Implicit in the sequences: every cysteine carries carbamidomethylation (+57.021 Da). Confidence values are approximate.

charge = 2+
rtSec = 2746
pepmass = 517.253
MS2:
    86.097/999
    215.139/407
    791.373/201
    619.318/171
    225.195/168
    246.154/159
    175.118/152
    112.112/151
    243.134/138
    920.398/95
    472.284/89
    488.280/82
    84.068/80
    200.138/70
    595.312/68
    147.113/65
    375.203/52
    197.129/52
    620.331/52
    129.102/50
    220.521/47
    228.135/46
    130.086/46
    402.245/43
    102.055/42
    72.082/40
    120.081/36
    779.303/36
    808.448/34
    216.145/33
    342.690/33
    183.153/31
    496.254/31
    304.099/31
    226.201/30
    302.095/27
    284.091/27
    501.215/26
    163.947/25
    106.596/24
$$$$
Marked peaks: 86.097 = imm L/I | 215.139 = a2 | 791.373 = y7 | 619.318 = y5 | 246.154 = y2 | 175.118 = y1 | 243.134 = b2 | 920.398 = y8 | 488.280 = y4 | 375.203 = y3 | 102.055 = imm E | 302.095 = internal EGD
Interpretation: IEGDMLEAR
Reliability: almost certain, 99%
Modified residues: none
Chemical formula: C42H72N12O16S
Calculated monoisotopic mass: 1032.4910 Da
Bond coverage: 7 of 8
Measured neutral mass: 1032.491 Da

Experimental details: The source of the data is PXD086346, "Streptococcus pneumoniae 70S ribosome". Taxonomy: Streptococcus pneumoniae TIGR4. The study checks for ribosomal protein bL27 and its N-terminal processing in purified 70S ribosomes of Streptococcus pneumoniae. Ribosomes from wild-type TIGR4 are compared with those from a TIGR4 mutant lacking the Prp protease, one run each. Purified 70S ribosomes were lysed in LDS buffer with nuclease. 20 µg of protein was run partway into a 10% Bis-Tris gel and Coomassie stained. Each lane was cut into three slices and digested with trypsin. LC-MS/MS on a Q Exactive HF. Sample details: strain: TIGR4; material: purified 70S ribosome; extract: in-gel trypsin digest, three gel slices. The protease here was trypsin. Spectra from Q Exactive HF.